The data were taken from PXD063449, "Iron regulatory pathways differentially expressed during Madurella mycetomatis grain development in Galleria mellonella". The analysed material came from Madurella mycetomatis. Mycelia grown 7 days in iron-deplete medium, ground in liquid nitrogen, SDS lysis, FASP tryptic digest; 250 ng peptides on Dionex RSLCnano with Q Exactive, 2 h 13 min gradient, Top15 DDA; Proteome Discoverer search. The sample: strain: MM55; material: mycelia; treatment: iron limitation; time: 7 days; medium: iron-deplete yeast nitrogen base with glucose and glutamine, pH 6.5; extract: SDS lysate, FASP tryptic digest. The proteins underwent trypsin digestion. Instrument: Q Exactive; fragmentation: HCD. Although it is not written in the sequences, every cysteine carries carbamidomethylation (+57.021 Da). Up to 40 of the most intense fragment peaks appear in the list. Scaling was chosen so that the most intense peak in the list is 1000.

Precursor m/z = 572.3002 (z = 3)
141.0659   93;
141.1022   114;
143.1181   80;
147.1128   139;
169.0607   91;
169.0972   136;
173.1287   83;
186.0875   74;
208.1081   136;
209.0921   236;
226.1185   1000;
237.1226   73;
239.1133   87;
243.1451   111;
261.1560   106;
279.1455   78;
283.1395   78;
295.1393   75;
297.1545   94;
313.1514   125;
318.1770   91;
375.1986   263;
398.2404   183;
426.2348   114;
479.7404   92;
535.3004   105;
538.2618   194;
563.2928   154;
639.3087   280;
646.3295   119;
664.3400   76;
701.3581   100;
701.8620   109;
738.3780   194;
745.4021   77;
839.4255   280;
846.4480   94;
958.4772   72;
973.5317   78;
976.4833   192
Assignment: ANKPASGLHTVTYGGNK (prob. 0.99)
Modifications: none; Elemental formula: C74H119N23O24; Intensity explained: 49%; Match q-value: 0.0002; Protein match: Ribosomal eL28/Mak16 domain-containing protein (MMYC01_208763, A0A175VNZ2); Position in protein: 73-89; Peptide ends: one end was not made by the enzyme; Order not fixed by the main ion series: A1-N2, P4-L8
What each peak is:
mz,ion
147.1128,y1
169.0607,b2-NH3
186.0875,b2
243.1451,y2-H2O
261.1560,y2
297.1545,b3-NH3
313.1514,int(PASG)
318.1770,y3
375.1986,y4
426.2348,int(PASGL)
479.7404,y9-H2O^2
538.2618,y5
563.2928,int(PASGLH)
639.3087,y6
701.3581,y14^2
701.8620,y14^2 M+1
738.3780,y7
839.4255,y8
958.4772,y9-H2O
976.4833,y9